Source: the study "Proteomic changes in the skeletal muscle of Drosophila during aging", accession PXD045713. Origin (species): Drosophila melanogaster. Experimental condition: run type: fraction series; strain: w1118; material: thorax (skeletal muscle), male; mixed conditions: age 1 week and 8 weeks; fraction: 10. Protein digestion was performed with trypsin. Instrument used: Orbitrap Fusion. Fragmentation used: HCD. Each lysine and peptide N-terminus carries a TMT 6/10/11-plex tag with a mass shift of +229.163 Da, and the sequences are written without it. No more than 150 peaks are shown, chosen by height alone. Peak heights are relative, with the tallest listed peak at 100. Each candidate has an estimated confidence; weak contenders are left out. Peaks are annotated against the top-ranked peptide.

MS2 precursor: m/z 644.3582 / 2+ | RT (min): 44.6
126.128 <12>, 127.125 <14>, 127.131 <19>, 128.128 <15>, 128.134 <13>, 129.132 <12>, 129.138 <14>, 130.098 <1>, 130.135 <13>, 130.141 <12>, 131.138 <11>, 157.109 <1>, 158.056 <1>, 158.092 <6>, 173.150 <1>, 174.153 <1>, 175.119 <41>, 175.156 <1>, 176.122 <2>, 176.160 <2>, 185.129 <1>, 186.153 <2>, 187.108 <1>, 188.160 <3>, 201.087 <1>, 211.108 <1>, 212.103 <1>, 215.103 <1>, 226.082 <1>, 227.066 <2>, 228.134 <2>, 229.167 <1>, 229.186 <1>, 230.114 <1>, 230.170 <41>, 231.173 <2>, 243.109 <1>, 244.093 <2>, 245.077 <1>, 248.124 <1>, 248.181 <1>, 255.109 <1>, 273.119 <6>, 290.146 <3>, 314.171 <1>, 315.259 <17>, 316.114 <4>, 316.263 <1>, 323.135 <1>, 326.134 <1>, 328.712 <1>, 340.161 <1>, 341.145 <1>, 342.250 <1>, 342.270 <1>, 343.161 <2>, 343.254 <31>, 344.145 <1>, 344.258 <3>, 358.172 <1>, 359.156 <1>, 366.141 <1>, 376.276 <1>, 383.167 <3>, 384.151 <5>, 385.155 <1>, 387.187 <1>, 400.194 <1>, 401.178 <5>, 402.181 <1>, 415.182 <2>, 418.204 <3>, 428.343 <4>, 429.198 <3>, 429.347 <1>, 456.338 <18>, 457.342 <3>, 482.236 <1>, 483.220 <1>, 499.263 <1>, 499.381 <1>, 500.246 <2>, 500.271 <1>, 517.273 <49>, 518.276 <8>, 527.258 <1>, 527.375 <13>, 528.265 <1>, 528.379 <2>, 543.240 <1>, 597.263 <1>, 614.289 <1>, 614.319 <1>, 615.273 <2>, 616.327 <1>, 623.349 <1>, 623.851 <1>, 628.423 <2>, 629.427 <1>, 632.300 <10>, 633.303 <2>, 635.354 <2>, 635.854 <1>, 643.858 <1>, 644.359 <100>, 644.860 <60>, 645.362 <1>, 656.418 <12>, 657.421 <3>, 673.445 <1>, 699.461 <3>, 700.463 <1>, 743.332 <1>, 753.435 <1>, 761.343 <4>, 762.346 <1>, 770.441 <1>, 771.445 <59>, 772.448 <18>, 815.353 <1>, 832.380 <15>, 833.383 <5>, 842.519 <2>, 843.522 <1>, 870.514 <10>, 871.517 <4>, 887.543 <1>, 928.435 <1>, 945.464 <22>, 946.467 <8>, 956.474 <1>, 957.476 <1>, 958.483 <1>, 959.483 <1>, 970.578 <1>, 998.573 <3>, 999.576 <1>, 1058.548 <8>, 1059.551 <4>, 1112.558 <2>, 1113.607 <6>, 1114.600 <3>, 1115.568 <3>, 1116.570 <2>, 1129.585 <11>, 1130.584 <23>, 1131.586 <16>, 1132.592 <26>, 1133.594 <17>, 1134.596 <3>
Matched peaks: 126.128 tag reporter; 127.125 tag reporter; 127.131 tag reporter; 128.128 tag reporter; 128.134 tag reporter; 129.132 tag reporter; 129.138 tag reporter; 130.135 tag reporter; 130.141 tag reporter; 131.138 tag reporter; 157.109 y1-H2O; 158.092 y1-NH3; 175.119 y1; 176.122 y1 13C; 185.129 internal IA; 187.108 internal DV-CO; 201.087 internal AE; 215.103 internal DV; 227.066 internal ED-H2O; 228.134 internal VQ; 230.170 cleaved tag; 231.173 cleaved tag 13C; 244.093 internal QD; 245.077 internal ED; 273.119 y2-NH3; 290.146 y2; 314.171 internal IAE; 315.259 a1; 316.114 internal AED; 316.263 a1 13C; 326.134 internal EDV-H2O; 343.161 internal DVQ; 343.254 b1; 344.145 internal EDV; 344.258 b1 13C; 400.194 y3-H2O; 401.178 y3-NH3; 402.181 y3-NH3 13C; 415.182 internal AEDV; 418.204 y3; 428.343 a2; 429.198 internal IAED; 429.347 a2 13C; 456.338 b2; 457.342 b2 13C; 499.263 y4-H2O; 499.381 a3; 500.246 y4-NH3; 517.273 y4; 518.276 y4 13C; 527.375 b3; 528.379 b3 13C; 614.289 y5-H2O; 615.273 y5-NH3; 628.423 a4; 629.427 a4 13C; 632.300 y5; 633.303 y5 13C; 635.354 parent-H2O^2+; 635.854 parent-H2O^2+ 13C; 644.359 parent^2+; 644.860 parent^2+ 13C; 645.362 parent^2+ 13C2; 656.418 b4; 657.421 b4 13C; 743.332 y6-H2O; 753.435 b5-H2O; 761.343 y6; 762.346 y6 13C; 771.445 b5; 772.448 b5 13C; 815.353 y7-NH3; 832.380 y7; 833.383 y7 13C; 842.519 a6; 843.522 a6 13C; 870.514 b6; 871.517 b6 13C; 928.435 y8-NH3; 945.464 y8; 946.467 y8 13C; 970.578 a7; 998.573 b7; 999.576 b7 13C; 1113.607 b8
Hits:
1. LIAEDVQDR (0.99)
Mods: only the fixed ones | Calculated mass: 1286.7033 Da | Share of listed intensity explained: 82% | Cleavages seen: 8 of 8 | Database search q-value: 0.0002 | Species: Drosophila melanogaster